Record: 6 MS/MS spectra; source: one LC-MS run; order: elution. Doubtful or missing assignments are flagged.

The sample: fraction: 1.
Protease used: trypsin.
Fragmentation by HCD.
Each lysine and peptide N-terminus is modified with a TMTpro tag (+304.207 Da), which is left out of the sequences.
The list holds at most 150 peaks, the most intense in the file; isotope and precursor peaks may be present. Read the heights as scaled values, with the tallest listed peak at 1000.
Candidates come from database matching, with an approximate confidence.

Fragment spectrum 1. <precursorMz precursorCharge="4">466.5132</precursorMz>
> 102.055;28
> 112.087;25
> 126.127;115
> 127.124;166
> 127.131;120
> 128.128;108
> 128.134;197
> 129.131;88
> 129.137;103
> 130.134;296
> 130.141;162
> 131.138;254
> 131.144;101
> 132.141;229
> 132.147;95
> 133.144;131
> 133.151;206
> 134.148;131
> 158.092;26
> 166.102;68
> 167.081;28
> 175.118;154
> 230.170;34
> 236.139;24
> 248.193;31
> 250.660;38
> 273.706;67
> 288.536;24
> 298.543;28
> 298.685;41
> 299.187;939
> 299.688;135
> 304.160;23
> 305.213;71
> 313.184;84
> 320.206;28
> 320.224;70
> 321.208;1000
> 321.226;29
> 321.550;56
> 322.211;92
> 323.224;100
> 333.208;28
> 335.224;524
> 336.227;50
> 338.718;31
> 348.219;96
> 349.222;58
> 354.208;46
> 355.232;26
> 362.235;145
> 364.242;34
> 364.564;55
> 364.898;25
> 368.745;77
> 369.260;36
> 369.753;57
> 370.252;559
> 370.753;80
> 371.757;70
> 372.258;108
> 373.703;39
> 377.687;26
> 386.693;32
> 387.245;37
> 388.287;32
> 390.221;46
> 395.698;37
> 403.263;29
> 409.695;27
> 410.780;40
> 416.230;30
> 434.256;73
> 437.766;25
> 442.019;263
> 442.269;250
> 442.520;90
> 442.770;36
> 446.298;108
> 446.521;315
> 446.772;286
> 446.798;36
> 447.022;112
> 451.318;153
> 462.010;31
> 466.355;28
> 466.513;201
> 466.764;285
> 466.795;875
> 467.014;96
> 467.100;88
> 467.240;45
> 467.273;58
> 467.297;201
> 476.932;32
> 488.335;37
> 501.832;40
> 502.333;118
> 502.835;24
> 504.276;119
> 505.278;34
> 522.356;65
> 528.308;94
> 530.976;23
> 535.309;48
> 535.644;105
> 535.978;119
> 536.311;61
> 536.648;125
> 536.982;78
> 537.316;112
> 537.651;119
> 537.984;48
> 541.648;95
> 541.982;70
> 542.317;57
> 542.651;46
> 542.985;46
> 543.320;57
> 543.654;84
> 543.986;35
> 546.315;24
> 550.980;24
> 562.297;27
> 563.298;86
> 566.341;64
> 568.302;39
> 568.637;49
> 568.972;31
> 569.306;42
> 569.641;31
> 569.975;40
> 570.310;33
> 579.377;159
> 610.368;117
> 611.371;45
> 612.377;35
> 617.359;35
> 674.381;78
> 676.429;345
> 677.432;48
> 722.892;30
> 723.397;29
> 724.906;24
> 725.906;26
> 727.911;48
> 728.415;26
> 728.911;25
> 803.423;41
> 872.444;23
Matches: {"KRS[Phospho]EGLSLER": "90%"}
Interpreted peaks:
y1 +R	175.118
y2 +E	304.160
y4 +SL	504.276
y5 +L	617.359
y6 +G	674.381
y7 +E	803.423
b1^2 +K	369.260
b2^3 +R	298.543
b3^3 +S[Phospho]	354.208
b5^3 +EG	416.230
y1-17	158.092
y8-98	872.444
prec-98^4	442.019
prec-18^4	462.010
prec^4	466.513
Imm-E	102.055
Imm-R-17	112.087
whole tag	305.213
reporter	126.127
reporter	127.124
reporter	127.131
reporter	128.128
reporter	128.134
reporter	129.131
reporter	129.137
reporter	130.134
reporter	130.141
reporter	131.138
reporter	131.144
reporter	132.141
reporter	132.147
reporter	133.144
reporter	133.151
reporter	134.148
prec-98^4 iso1	442.269
prec-98^4 iso2	442.520
prec-98^4 iso3	442.770
prec^4 iso1	466.764
prec^4 iso2	467.014
y4 iso1	505.278

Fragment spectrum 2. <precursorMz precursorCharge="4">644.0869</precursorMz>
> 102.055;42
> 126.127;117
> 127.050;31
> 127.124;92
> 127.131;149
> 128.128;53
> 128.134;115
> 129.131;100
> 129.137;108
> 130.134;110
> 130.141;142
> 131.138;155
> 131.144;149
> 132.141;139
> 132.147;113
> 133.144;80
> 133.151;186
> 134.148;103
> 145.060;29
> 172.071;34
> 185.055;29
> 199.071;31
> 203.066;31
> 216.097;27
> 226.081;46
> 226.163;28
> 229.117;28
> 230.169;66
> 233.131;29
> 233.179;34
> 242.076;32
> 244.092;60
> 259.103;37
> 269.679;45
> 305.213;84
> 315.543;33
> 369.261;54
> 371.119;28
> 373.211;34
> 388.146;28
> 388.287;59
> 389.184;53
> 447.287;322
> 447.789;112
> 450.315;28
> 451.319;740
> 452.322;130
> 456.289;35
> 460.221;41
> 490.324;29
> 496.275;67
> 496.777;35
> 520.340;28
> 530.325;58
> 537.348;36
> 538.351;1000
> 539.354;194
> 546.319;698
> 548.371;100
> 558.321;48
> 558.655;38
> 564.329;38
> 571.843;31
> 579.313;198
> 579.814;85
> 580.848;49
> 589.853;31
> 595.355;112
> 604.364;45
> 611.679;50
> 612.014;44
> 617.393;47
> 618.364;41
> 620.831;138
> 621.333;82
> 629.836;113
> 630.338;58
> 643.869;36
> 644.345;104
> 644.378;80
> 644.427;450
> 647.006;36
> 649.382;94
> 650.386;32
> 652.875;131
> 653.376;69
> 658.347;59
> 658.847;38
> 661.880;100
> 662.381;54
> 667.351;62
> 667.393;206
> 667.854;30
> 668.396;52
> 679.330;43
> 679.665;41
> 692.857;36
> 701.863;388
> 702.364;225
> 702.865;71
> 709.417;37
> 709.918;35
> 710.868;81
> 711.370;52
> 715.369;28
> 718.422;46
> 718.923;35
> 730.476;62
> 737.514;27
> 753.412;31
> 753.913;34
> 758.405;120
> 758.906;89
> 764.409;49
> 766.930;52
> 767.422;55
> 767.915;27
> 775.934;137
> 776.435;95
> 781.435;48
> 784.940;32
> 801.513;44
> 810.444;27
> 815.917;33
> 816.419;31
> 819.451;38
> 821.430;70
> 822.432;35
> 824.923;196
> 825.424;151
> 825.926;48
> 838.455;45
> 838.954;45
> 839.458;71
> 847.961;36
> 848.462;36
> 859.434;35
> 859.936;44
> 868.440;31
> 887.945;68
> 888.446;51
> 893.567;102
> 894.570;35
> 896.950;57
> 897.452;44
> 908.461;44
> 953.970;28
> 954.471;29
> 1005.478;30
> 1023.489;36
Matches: {"KSS[Phospho]PSTGSLDSGNESK": "85%", "KS[Phospho]SPSTGSLDSGNESK": "10%"}
Interpreted peaks, assuming the first:
y1 +K	451.319
y1^2	226.163
y2 +S	538.351
y2^2	269.679
y3 +E	667.393
y4 +N	781.435
y5 +G	838.455
b1 +K	737.514
b1^2	369.261
b3^2 +SS[Phospho]	496.275
b7^2	667.351
b8^2 +S	710.868
b10^2 +LD	824.923
b11^2 +S	868.440
b12^2 +G	896.950
b13^2 +N	953.970
y2-18	520.340
y3-18	649.382
y4-17	764.409
y5-17	821.430
y6-17	908.461
y7-17	1023.489
b3-98	893.567
b3-98^2	447.287
b5-18^2	579.313
b6-98^2	589.853
b6-18^2	629.836
b7-98^2	618.364
b7-18^2	658.347
b8-98^2	661.880
b8-18^2	701.863
b9-98^2	718.422
b9-18^2	758.405
b10-98^2	775.934
b10-18^2	815.917
b11-98^2	819.451
b11-18^2	859.434
b12-98^2	847.961
b12-18^2	887.945
int. GS-18	127.050
int. GS	145.060
int. GN	172.071
int. DS-18	185.055
int. DS	203.066
int. NE-28	216.097
int. NE-18	226.081
int. LD	229.117
int. NE	244.092
int. SGN	259.103
int. SGNE	388.146
Imm-E	102.055
whole tag	305.213
reporter	126.127
reporter	127.124
reporter	127.131
reporter	128.128
reporter	128.134
reporter	129.131
reporter	129.137
reporter	130.134
reporter	130.141
reporter	131.138
reporter	131.144
reporter	132.141
reporter	132.147
reporter	133.144
reporter	133.151
reporter	134.148
b3-98^2 iso1	447.789
y1 iso1	452.322
b3^2 iso1	496.777
y2 iso1	539.354
b5-18^2 iso1	579.814
b6-18^2 iso1	630.338
y3-18 iso1	650.386
b7-18^2 iso1	658.847
b8-98^2 iso1	662.381
b7^2 iso1	667.854
y3 iso1	668.396
b8-18^2 iso1	702.364
b8-18^2 iso2	702.865
b8^2 iso1	711.370
b9-98^2 iso1	718.923
b9-18^2 iso1	758.906
b10-98^2 iso1	776.435
b10-18^2 iso1	816.419
y5-17 iso1	822.432
b10^2 iso1	825.424
b10^2 iso2	825.926
b12-98^2 iso1	848.462
b11-18^2 iso1	859.936
b12-18^2 iso1	888.446
b3-98 iso1	894.570
b12^2 iso1	897.452
b13^2 iso1	954.471

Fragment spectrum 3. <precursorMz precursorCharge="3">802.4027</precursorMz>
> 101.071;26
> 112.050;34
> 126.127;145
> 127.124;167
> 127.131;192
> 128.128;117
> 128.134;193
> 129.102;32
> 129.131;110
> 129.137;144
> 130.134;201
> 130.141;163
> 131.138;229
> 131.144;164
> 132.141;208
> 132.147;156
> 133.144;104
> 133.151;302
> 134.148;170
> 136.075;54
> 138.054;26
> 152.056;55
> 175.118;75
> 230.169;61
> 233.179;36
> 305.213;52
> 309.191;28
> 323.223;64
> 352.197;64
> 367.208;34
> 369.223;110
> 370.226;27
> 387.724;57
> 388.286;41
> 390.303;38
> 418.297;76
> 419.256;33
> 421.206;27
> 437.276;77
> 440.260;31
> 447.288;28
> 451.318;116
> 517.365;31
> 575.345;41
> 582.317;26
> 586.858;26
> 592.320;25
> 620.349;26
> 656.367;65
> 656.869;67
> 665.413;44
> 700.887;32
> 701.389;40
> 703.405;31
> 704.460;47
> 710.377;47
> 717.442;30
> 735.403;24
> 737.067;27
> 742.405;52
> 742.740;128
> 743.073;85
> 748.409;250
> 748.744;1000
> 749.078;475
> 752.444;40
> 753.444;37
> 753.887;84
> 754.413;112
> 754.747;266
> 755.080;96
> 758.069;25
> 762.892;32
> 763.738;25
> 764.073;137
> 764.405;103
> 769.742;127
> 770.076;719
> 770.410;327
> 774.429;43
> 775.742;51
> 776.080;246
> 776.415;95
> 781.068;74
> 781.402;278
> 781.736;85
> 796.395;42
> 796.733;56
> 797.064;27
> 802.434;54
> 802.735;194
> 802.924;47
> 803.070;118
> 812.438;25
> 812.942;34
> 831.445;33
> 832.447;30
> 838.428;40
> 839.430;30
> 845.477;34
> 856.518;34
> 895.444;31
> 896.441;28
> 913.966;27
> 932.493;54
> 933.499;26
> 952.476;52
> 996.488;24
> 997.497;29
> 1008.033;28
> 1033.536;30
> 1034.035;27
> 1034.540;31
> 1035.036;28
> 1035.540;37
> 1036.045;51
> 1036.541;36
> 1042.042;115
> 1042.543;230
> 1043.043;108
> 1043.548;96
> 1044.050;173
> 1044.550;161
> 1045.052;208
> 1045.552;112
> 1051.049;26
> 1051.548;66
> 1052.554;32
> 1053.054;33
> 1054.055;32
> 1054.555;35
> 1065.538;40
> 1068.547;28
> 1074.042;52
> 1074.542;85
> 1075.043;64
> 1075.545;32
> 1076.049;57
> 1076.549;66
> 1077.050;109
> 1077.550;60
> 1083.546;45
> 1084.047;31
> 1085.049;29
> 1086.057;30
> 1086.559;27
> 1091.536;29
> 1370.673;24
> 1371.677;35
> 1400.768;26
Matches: {"IVAERPGTNS[Phospho]TGPGPM[Oxidation]APPR": "70%", "IVAERPGT[Phospho]NSTGPGPM[Oxidation]APPR": "20%"}
Interpreted peaks, assuming the first:
y1 +R	175.118
y3 +PP	369.223
y4 +A	440.260
y8	838.428
y9 +G	895.444
y10 +T	996.488
b1 +I	418.297
b2 +V	517.365
b4 +AE	717.442
b5^2 +R	437.276
y3-17	352.197
y6-64	620.349
y9-64	831.445
y10-64	932.493
b5-17	856.518
b10-98^2	656.367
b12-98^2	735.403
b14-98^2	812.438
a1	390.303
prec-98^3	769.742
prec-64^3	781.068
prec-18^3	796.395
whole tag	305.213
reporter	126.127
reporter	127.124
reporter	127.131
reporter	128.128
reporter	128.134
reporter	129.131
reporter	129.137
reporter	130.134
reporter	130.141
reporter	131.138
reporter	131.144
reporter	132.141
reporter	132.147
reporter	133.144
reporter	133.151
reporter	134.148
y3 iso1	370.226
b10-98^2 iso1	656.869
prec-18^3 iso1	796.733
prec-18^3 iso2	797.064
b14-98^2 iso1	812.942
y9-64 iso1	832.447
y8 iso1	839.430
y9 iso1	896.441
y10-64 iso1	933.499
y10 iso1	997.497

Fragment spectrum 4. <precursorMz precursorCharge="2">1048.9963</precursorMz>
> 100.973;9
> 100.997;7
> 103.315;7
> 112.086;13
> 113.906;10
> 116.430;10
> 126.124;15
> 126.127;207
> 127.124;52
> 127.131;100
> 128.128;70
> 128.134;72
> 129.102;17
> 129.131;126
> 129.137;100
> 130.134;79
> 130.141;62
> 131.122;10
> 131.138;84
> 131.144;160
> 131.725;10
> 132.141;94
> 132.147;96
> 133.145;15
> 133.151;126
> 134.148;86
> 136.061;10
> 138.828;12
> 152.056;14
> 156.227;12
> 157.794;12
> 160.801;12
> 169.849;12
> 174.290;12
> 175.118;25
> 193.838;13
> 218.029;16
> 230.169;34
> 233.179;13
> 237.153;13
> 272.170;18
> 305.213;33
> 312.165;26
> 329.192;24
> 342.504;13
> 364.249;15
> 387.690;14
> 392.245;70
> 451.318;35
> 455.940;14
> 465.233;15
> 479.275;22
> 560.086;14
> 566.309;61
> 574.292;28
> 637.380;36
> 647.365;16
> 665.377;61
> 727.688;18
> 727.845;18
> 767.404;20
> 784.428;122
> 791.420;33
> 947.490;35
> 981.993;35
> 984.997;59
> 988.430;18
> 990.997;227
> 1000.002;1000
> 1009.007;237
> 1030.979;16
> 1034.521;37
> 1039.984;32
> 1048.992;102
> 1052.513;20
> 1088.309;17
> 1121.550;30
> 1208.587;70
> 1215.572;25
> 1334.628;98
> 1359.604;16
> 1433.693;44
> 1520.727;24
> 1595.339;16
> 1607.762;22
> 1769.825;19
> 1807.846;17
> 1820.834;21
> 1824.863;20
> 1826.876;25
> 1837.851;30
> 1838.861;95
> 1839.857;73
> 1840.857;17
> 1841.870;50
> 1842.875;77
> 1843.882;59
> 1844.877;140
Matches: {"SSSVGS[Phospho]SSSYPISSAGPR": "98%"}
Interpreted peaks:
y1 +R	175.118
y2 +P	272.170
y3 +G	329.192
y6 +SSA	574.292
y8 +PI	784.428
y9 +Y	947.490
y10 +S	1034.521
y11 +S	1121.550
y12 +S	1208.587
b1 +S	392.245
b2 +S	479.275
b3 +S	566.309
b4 +V	665.377
y3-17	312.165
y8-17	767.404
y14-98	1334.628
y15-98	1433.693
y16-98	1520.727
y17-98	1607.762
b4-18	647.365
b6-98	791.420
b9-98	1052.513
b10-98	1215.572
a1	364.249
a4	637.380
prec-98^2	1000.002
prec-18^2	1039.984
prec^2	1048.992
Imm-R-17	112.086
whole tag	305.213
reporter	126.124
reporter	126.127
reporter	127.124
reporter	127.131
reporter	128.128
reporter	128.134
reporter	129.131
reporter	129.137
reporter	130.134
reporter	130.141
reporter	131.138
reporter	131.144
reporter	132.141
reporter	132.147
reporter	133.145
reporter	133.151
reporter	134.148

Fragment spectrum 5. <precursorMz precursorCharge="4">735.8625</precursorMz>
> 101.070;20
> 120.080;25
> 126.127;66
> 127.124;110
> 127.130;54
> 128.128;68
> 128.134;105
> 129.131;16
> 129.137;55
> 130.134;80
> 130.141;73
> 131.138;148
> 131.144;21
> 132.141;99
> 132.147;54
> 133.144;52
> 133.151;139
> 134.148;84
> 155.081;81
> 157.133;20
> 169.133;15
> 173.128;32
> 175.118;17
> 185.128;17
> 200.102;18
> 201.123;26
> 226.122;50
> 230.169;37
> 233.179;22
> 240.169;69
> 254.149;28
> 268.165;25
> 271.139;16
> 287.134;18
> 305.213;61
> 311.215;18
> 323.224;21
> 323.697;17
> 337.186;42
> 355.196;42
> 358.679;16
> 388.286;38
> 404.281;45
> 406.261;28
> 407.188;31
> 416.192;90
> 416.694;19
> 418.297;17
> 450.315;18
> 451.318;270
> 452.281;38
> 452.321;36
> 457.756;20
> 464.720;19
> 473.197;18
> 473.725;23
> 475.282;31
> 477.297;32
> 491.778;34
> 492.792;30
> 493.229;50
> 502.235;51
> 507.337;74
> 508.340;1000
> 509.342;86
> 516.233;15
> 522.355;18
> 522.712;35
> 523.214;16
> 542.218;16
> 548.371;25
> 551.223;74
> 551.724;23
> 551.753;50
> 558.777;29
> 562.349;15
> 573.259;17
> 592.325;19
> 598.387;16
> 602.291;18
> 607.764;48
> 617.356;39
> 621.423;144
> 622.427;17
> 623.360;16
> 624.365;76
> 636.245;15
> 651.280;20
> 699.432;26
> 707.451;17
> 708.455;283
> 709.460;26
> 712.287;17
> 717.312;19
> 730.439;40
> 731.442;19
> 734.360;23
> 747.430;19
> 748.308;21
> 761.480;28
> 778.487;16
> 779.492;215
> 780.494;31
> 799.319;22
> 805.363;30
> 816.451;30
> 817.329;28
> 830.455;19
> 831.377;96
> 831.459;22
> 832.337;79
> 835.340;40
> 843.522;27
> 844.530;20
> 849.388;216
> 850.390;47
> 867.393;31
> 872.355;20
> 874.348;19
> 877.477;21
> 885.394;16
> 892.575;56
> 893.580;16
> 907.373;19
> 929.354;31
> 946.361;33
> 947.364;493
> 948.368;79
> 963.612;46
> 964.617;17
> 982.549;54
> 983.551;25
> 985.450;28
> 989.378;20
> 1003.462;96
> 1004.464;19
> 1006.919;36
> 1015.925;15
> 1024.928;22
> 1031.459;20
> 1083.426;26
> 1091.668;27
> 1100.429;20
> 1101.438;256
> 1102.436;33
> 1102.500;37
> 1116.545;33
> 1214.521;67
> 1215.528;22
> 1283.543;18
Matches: {"TS[Phospho]GSDDPGLSSSTDSAQALASLGK": "65%", "TSGS[Phospho]DDPGLSSSTDSAQALASLGK": "30%"}
Interpreted peaks, assuming the first:
y1 +K	451.318
y2 +G	508.340
y3 +L	621.423
y3^2	311.215
y4 +S	708.455
y5 +A	779.492
y6 +L	892.575
y7 +A	963.612
y8 +Q	1091.668
b1 +T	406.261
b2 +S[Phospho]	573.259
b4 +GS	717.312
b5 +D	832.337
b6 +D	947.364
b8 +PG	1101.438
b9 +L	1214.521
y5-18	761.480
b2-98	475.282
b6-98	849.388
b6-18	929.354
b8-98	1003.462
b8-18	1083.426
b9-98	1116.545
b10-18	1283.543
int. PG	155.081
int. AL-28	157.133
int. LS-28	173.128
int. AL	185.128
int. AQ	200.102
int. LS	201.123
int. PGL	268.165
int. AQA	271.139
int. SAQ	287.134
int. PGLS	355.196
Imm-Q	101.070
whole tag	305.213
reporter	126.127
reporter	127.124
reporter	127.130
reporter	128.128
reporter	128.134
reporter	129.131
reporter	129.137
reporter	130.134
reporter	130.141
reporter	131.138
reporter	131.144
reporter	132.141
reporter	132.147
reporter	133.144
reporter	133.151
reporter	134.148
y1 iso1	452.321
y2 iso1	509.342
y3 iso1	622.427
y4 iso1	709.460
y5 iso1	780.494
b6-98 iso1	850.390
y6 iso1	893.580
b6 iso1	948.368
y7 iso1	964.617
b8-98 iso1	1004.464
b8 iso1	1102.436
b9 iso1	1215.528

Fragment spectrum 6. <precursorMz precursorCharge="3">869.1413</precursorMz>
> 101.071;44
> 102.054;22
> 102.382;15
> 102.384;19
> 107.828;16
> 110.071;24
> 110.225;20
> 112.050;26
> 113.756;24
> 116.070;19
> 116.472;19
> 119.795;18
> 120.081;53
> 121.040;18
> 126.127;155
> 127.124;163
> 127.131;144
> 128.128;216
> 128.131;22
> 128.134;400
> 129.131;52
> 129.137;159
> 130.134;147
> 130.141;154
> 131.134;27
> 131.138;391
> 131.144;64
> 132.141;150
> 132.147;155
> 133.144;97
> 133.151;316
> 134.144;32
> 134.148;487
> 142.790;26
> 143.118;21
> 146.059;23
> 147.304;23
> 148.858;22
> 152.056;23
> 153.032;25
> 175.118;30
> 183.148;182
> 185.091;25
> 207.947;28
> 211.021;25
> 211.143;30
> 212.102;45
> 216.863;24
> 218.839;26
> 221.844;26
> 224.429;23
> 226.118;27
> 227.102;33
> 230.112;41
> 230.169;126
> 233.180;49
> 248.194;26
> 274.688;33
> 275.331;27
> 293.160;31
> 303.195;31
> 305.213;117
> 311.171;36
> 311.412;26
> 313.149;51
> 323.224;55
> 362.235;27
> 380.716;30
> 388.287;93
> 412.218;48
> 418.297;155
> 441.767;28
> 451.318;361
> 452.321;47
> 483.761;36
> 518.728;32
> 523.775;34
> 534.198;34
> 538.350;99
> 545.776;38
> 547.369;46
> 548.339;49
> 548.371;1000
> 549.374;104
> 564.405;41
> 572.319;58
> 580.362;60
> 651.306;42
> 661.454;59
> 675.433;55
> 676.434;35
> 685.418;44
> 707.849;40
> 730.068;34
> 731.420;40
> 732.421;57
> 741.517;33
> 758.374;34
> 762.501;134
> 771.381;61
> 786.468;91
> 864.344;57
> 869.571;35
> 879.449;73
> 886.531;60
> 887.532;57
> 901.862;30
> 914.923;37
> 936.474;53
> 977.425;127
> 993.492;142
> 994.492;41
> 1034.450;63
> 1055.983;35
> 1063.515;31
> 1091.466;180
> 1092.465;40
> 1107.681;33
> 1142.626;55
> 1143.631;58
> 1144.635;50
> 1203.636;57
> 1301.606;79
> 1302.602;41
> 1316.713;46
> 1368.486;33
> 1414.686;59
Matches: {"GS[Phospho]YGDLGGPIITTQVTIPK": "90%"}
Interpreted peaks:
y1 +K	451.318
y2 +P	548.371
y2^2	274.688
y3 +I	661.454
y4 +T	762.501
b1 +G	362.235
b5	864.344
b6 +L	977.425
b7 +G	1034.450
b8 +G	1091.466
b10 +PI	1301.606
b11 +I	1414.686
b6-98	879.449
b7-98	936.474
b8-98	993.492
b10-98	1203.636
b11-98	1316.713
int. PI-28	183.148
int. PI	211.143
int. GGP	212.102
int. TQ	230.112
Imm-Q	101.071
whole tag	305.213
reporter	126.127
reporter	127.124
reporter	127.131
reporter	128.128
reporter	128.131
reporter	128.134
reporter	129.131
reporter	129.137
reporter	130.134
reporter	130.141
reporter	131.134
reporter	131.138
reporter	131.144
reporter	132.141
reporter	132.147
reporter	133.144
reporter	133.151
reporter	134.144
reporter	134.148
y1 iso1	452.321
y2 iso1	549.374
b8-98 iso1	994.492
b8 iso1	1092.465
b10 iso1	1302.602